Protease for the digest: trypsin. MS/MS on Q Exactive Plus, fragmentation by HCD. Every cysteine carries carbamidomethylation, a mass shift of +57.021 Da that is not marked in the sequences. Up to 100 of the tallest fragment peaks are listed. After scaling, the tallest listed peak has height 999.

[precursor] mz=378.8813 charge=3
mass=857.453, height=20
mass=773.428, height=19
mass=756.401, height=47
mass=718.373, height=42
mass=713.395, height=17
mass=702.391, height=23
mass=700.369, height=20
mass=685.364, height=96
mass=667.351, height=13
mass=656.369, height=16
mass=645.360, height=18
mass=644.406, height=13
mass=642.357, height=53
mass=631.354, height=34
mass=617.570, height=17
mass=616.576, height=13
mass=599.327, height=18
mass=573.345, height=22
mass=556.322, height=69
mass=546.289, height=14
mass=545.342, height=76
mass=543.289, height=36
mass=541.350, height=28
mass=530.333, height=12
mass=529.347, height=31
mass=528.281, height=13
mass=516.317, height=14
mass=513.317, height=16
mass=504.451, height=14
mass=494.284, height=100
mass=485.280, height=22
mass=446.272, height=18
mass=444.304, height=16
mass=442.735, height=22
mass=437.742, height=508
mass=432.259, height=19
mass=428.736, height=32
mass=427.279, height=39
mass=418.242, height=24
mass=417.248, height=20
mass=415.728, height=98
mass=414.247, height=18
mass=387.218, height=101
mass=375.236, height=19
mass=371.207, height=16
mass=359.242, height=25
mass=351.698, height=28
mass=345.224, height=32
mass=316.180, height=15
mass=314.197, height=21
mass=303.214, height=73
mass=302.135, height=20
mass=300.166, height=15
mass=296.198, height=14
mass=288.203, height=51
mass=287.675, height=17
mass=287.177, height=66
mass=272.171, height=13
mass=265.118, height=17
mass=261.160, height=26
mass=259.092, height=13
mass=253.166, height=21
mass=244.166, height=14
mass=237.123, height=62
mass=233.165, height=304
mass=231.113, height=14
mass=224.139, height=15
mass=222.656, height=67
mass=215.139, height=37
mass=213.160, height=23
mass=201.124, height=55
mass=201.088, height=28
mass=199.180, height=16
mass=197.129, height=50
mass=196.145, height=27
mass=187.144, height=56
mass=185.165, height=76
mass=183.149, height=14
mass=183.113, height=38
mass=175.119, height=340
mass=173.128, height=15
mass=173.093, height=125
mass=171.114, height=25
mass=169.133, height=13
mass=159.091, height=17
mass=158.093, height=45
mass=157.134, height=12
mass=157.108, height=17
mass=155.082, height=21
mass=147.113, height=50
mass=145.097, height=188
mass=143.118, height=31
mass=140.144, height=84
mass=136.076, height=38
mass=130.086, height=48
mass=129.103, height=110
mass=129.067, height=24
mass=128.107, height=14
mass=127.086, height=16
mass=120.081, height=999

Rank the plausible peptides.
FITAEELRR
How sure: high

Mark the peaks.
120.081 is imm(F), 145.097 is int. TA-CO, 155.082 is int. TA-H2O, 157.108 is y1-H2O, 158.093 is y1-NH3, 173.093 is int. TA, 175.119 is y1, 187.144 is int. IT-CO, 197.129 is int. IT-H2O, 201.088 is int. AE, 215.139 is int. IT, 222.656 is y3(2+), 233.165 is a2, 259.092 is int. EE, 261.160 is b2, 287.177 is y4(2+), 302.135 is int. TAE, 314.197 is y2-NH3, 351.698 is y5(2+), 387.218 is y6(2+), 427.279 is y3-NH3, 428.736 is y7-H2O(2+), 437.742 is y7(2+), 444.304 is y3, 485.280 is y8-H2O(2+), 494.284 is y8(2+), 528.281 is int. EELR, 556.322 is y4-NH3, 573.345 is y4, 685.364 is y5-NH3, 702.391 is y5, 756.401 is y6-NH3, 773.428 is y6, 857.453 is y7-NH3

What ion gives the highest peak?
m/z 120.081 is due to imm(F), that is, the immonium ion of phenylalanine.